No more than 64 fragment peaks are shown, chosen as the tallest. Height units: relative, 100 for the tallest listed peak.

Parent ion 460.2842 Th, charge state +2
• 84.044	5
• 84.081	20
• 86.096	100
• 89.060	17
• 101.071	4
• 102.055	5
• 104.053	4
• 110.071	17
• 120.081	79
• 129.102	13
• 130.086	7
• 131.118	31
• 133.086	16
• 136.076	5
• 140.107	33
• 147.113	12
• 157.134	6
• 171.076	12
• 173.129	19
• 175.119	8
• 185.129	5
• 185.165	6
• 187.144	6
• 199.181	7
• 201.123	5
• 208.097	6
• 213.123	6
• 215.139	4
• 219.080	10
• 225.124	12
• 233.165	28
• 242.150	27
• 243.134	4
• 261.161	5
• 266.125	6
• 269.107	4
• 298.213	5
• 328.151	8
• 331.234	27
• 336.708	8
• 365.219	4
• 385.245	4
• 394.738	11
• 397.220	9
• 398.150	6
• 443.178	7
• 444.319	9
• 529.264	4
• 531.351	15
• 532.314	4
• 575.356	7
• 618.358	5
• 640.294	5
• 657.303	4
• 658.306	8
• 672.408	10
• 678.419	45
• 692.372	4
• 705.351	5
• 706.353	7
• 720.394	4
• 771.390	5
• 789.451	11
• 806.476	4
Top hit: LQFSLK[+56.0262]K
Confidence in the match: 0.90
Modified residues: propionylation on K6 | Chemical formula: C44H74N10O11 | Calculated mass: 918.5539 Da | Explained intensity: 55% | Cleavages seen: 6 of 6 | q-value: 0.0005 | Organism: Homo sapiens | Neutral mass: 918.554 Da
Peak assignments: 86.096 (imm. L/I), 120.081 (imm. F), 678.419 (y(5)), 242.150 (b(2)), 331.234 (y(2)), 84.081 (imm. K-NH3), 173.129 (int. SL-CO), 531.351 (y(4)), 129.102 (y(1)-H2O), 225.124 (b(2)-NH3), 147.113 (y(1)), 394.738 (y(6)-H2O²⁺), 789.451 (y(6)-NH3), 444.319 (y(3)), 130.086 (y(1)-NH3), 84.044 (imm. Q-NH3), 298.213 (int. LK[+56.0262]), 201.123 (int. SL), 806.476 (y(6)), 532.314 (int. FSLK[+56.0262]), 101.071 (imm. Q), 385.245 (int. SLK[+56.0262])

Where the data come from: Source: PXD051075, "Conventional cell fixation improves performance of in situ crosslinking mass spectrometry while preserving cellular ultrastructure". The study's record names Escherichia coli and Homo sapiens. Proteolytic enzyme: trypsin. The peptide ions were fragmented by HCD; the mass spectrometer was Orbitrap Eclipse.